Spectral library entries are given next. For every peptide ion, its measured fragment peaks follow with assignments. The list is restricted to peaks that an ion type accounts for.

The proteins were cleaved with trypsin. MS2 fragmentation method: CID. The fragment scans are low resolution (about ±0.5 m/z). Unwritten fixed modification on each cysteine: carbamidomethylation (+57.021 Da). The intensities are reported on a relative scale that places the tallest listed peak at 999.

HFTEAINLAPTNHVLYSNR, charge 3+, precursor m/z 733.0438
284.96[338] [b2]
463.55[143] [b8²⁺]
538.92[240] [y4]
552.10[124] [y9²⁺]
568.06[124] [b5-H2O]
600.82[940] [y10²⁺]
635.06[268] [y5-NH3]
652.22[318] [y5]
653.15[163] [y5+i]
692.65[136] [y12²⁺]
723.62[229] [b13²⁺]
727.05[463] [parent-H2O³⁺]
751.22[174] [y6]
806.29[152] [y14²⁺]
813.12[180] [b7]
926.21[160] [b8]
956.92[999] [y17²⁺]
997.14[262] [b9]
998.27[164] [b9+i]
1030.32[446] [y18²⁺]
1094.18[322] [b10]
1095.15[191] [b10+i]
1200.28[222] [y10]
How sure: 99%

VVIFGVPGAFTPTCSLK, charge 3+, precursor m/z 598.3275
199.06[281] [b2]
312.07[176] [b3]
353.19[536] [y6²⁺]
403.71[351] [y7²⁺]
420.65[124] [b9²⁺]
459.12[158] [b4]
477.31[347] [y8²⁺]
494.23[290] [b10²⁺]
516.19[117] [b5]
535.94[452] [b11-H2O²⁺]
545.23[840] [b11²⁺]
589.81[907] [y11²⁺]
615.18[553] [b6]
616.17[295] [b6+i]
630.34[98] [y12-H2O²⁺]
667.78[175] [y13²⁺]
705.13[999] [y6]
706.12[584] [y6+i]
741.54[317] [y14²⁺]
797.90[563] [y15²⁺]
806.12[249] [y7]
807.13[147] [y7+i]
840.16[236] [b9]
841.18[116] [b9+i]
953.12[93] [y8]
987.30[100] [b10]
How sure: 99%

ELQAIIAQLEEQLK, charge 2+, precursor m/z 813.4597
370.94[184] [b3]
517.11[704] [y4]
518.10[260] [y4+i]
537.07[229] [b5-H2O]
555.11[378] [b5]
646.01[767] [y5]
647.00[290] [y5+i]
650.07[177] [b6-H2O]
668.09[385] [b6]
739.04[999] [b7]
740.12[230] [b7+i]
759.16[281] [y6]
804.39[611] [parent-H2O²⁺]
887.26[237] [y7]
958.10[606] [y8]
959.16[430] [y8+i]
980.22[562] [b9]
981.35[277] [b9+i]
1071.29[546] [y9]
1072.26[319] [y9+i]
1109.24[428] [b10]
1479.31[418] [b13]
1480.30[396] [b13+i]
How sure: 99%

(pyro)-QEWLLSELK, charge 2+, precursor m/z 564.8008
389.09[102] [y3]
390.15[32] [y3+i]
426.92[92] [b3]
444.87[127] [y7²⁺]
476.13[999] [y4]
477.11[246] [y4+i]
540.02[479] [b4]
541.02[172] [b4+i]
589.21[430] [y5]
590.20[177] [y5+i]
653.12[722] [b5]
654.11[308] [b5+i]
702.25[43] [y6]
740.09[117] [b6]
741.06[37] [b6+i]
851.11[32] [b7-H2O]
How sure: 95%